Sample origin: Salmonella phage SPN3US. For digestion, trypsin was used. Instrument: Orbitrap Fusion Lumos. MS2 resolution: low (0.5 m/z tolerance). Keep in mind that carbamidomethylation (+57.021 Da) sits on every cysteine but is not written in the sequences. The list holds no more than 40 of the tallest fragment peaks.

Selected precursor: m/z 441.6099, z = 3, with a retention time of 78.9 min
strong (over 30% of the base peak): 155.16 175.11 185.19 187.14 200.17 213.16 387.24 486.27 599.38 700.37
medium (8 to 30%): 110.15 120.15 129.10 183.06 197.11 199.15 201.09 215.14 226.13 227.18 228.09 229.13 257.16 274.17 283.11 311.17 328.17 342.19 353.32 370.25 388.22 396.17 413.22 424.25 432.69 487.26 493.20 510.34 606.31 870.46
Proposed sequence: NIGPAGLTLVIVR
Reliability: tentative, 50%
Lower-ranked matches: NIGPAGLTIVIVR, tentative, 50%
I/L variants: identical fragment masses.
Annotation (best match):
175.11  y1
274.17  y2
387.24  y3
486.27  y4
599.38  y5
700.37  y6
870.46  y8
228.09  b2
510.34  b6
370.25  y3-NH3
493.20  b6-NH3
606.31  b7-NH3
200.17  a2
257.16  a3 or y2-NH3
388.22  y3 isotope
487.26  y4 isotope